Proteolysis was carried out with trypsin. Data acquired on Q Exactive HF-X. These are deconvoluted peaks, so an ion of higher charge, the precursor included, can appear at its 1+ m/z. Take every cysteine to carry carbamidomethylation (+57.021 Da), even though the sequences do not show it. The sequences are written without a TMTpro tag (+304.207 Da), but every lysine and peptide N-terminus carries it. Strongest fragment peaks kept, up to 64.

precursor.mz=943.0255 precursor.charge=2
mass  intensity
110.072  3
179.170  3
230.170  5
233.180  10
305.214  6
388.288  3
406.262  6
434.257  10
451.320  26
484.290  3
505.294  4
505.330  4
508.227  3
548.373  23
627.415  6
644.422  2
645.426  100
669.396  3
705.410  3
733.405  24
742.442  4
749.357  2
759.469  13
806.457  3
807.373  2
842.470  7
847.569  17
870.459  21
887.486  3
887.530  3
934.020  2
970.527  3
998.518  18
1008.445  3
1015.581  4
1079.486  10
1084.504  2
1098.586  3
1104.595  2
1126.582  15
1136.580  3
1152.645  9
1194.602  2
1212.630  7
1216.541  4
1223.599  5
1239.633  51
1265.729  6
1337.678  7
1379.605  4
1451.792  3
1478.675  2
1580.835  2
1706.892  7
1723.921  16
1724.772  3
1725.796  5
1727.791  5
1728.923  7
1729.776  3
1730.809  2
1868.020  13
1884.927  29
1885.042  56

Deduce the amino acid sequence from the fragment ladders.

Precursor m/z 943.0255 at 2+ works out to 1884.036 Da neutral mass.

y series, read from the C-terminus, beginning at water plus a proton (19.018):
y1 451.320: +432.302 = K(+304.21)
y2 548.373: +97.053 = P
y3 645.426: +97.053 = P
y4 759.469: +114.043 = N
y5 887.530: +128.061 = Q
y6 1015.581: +128.051 = Q
y7 1152.645: +137.064 = H
y8 1265.729: +113.084 = L/I
y? 1451.792: +186.063 = perhaps W, or A + D, or E + G (order unknown)
MH+ exceeds the last y ion by 433.25, corresponding to E with the terminal +304.21

From the N-terminus, the b series, with one proton (1.007) as its origin:
b1 434.257: +433.250 = E with the terminal +304.21
b2 505.294: +71.037 = A
b4 733.405: +228.111 = perhaps D + L/I, or E + V, or M + P (order unknown)
b5 870.459: +137.054 = H
b6 998.518: +128.059 = Q
b7 1126.582: +128.064 = Q
b9 1337.678: +211.096 = perhaps N + P (order unknown)
Between the last b ion and the whole peptide (MH+ - H2O): 529.36 = perhaps K(+304.21) + P (order unknown)

Across the two ladders, b 505.294 to the complement of y 1265.729: 115.03 = D

Result: EADIHQQNPPK, 1884.035 Da (calculated). The masses do not tell L from I, so that choice is not read from the ladders.

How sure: 99%
Fragment matches: 110.072 is Imm-H | 305.214 is intact tag | 406.262 is a1 | 434.257 is b1 | 451.320 is y1 | 505.294 is b2 | 508.227 is int(HQQN) | 548.373 is y2 | 627.415 is y3-18 | 645.426 is y3 | 705.410 is a4 | 733.405 is b4 | 742.442 is y4-17 | 759.469 is y4 | 842.470 is a5 | 870.459 is b5 | 887.530 is y5 | 934.020 is precursor-18^2 | 970.527 is a6 | 998.518 is b6 | 1015.581 is y6 | 1098.586 is a7 | 1126.582 is b7 | 1152.645 is y7 | 1223.599 is b8-17 | 1265.729 is y8 | 1337.678 is b9 | 1451.792 is y10 | 1885.042 is precursor